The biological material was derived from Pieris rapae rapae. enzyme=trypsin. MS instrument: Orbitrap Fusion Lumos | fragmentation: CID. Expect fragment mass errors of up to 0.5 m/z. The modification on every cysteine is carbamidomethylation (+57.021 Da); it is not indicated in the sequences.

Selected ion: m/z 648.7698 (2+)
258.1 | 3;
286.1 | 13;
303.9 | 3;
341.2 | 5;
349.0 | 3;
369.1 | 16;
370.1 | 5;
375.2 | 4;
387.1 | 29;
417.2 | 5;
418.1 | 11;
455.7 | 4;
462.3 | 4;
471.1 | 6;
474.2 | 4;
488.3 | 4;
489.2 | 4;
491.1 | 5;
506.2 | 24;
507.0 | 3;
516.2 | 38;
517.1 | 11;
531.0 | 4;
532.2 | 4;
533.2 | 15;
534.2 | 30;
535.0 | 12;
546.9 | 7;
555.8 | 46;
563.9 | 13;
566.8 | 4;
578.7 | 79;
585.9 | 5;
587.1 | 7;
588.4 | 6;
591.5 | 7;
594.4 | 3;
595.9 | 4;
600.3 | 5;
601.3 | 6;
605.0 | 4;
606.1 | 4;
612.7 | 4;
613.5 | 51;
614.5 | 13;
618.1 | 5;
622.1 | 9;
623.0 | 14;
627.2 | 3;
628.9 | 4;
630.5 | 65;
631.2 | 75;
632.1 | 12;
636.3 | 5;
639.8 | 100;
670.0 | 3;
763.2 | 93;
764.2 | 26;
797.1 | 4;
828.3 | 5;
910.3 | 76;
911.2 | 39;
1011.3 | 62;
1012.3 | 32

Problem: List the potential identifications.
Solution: ADVTFDDDNER - 0.99

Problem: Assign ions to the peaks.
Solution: {"418.1": "y(3)+", "533.2": "y(4)+", "763.2": "y(6)+", "910.3": "y(7)+", "455.7": "y(7)++", "1011.3": "y(8)+", "555.8": "y(9)++", "613.5": "y(10)++", "286.1": "b(3)+", "387.1": "b(4)+", "534.2": "b(5)+", "369.1": "b(4)-H2O+", "258.1": "a(3)+", "506.2": "y(8)++ or a(5)+", "516.2": "b(5)-H2O+ or y(4)-NH3+", "631.2": "b(6)-H2O+ or y(5)-NH3+", "639.8": "parent-H2O++", "535.0": "b(5)+ M+1", "911.2": "y(7)+ M+1", "1012.3": "y(8)+ M+1"}

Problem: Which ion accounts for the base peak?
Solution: That's parent-H2O++ at m/z 639.8, in other words the whole peptide after loss of water.

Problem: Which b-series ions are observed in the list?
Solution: b3, b4 and b5.

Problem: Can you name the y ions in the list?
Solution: y3, y4, y6, y7, y8, y9 and y10.